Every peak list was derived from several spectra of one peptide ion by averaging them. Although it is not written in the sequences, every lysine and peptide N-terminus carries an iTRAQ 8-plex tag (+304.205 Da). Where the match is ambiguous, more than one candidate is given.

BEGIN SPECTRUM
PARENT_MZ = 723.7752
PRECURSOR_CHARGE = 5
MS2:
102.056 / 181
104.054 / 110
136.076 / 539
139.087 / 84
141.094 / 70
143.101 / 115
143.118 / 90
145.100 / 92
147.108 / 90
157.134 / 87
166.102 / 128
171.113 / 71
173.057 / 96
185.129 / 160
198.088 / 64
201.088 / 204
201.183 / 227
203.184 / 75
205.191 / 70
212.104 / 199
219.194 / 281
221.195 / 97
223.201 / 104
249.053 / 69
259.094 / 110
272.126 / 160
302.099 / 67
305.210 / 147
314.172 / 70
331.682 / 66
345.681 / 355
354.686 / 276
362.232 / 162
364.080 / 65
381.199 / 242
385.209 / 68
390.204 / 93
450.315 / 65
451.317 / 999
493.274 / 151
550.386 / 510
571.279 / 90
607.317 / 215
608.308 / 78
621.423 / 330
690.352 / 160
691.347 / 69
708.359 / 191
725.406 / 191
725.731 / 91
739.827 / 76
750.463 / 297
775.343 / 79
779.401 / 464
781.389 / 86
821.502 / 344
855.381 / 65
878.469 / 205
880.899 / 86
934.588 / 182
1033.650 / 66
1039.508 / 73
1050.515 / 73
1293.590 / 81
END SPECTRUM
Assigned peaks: y1+ (451.317), y2+ (550.386), y3+ (621.423), y4+ (750.463), y5+ (821.502), y6+ (934.588), y7+ (1033.650), b1+ (362.232), internal-VGD (272.126), internal-GDE (302.099), internal-EAL (314.172), internal-AEAL (385.209), imm(E) (102.056), imm(M) (104.054), imm(Y) (136.076), intact tag (305.210)
Sequences that fit:
* GM[Oxidation]NTAVGDEGGYAPN[Deamidated]LGSNAEALAVIAEAVK - very low
* GM[Oxidation]NTAVGDEGGYAPNLGSN[Deamidated]AEALAVIAEAVK - very low
* GM[Oxidation]N[Deamidated]TAVGDEGGYAPNLGSNAEALAVIAEAVK - very low
From protein: Enolase (eno, P0A6P9); Position in protein: 201-231

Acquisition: Sample source (organism): Escherichia coli. Ion dissociation was performed by HCD.